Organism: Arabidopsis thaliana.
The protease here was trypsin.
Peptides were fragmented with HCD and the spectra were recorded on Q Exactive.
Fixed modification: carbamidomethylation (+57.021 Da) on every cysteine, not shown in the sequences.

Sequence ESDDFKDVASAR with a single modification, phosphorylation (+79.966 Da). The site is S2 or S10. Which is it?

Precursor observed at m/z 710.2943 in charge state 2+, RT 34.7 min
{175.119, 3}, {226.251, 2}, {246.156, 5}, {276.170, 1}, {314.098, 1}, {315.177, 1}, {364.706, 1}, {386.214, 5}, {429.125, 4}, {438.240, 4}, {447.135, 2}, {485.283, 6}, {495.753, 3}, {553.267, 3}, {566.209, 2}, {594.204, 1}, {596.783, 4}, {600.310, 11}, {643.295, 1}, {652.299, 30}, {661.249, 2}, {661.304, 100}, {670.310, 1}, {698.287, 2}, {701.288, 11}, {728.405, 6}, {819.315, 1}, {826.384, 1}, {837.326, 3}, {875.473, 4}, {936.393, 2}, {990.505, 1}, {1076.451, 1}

The modification is on S10: ESDDFKDVAS(ph)AR. ion(s): b4 at 447.135, y6 at 698.287 and b7 at 837.326 | fits: S10 | does not fit: S2.

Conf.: very high, 99%
Assignments: 661.304 prec-H3PO4^2+ | 600.310 y6-H3PO4 | 701.288 prec-H2O^2+ | 728.405 y7-H3PO4 | 485.283 y5-H3PO4 | 246.156 y2 | 386.214 y4-H3PO4 | 438.240 y8-H3PO4^2+ | 596.783 y11-H3PO4^2+ | 875.473 y8-H3PO4 | 429.125 b4-H2O | 553.267 y10-H3PO4^2+ | 837.326 b7 | 175.119 y1 | 495.753 y9-H3PO4^2+ | 447.135 b4 | 566.209 a5 | 698.287 y6 | 936.393 b8 | 364.706 y7-H3PO4^2+ | 819.315 b7-H2O | 594.204 b5 | 314.098 b3-H2O | 1076.451 b10-H3PO4 | 276.170 int(FK) | 826.384 y7 | 990.505 y9-H3PO4 | 315.177 y3-H3PO4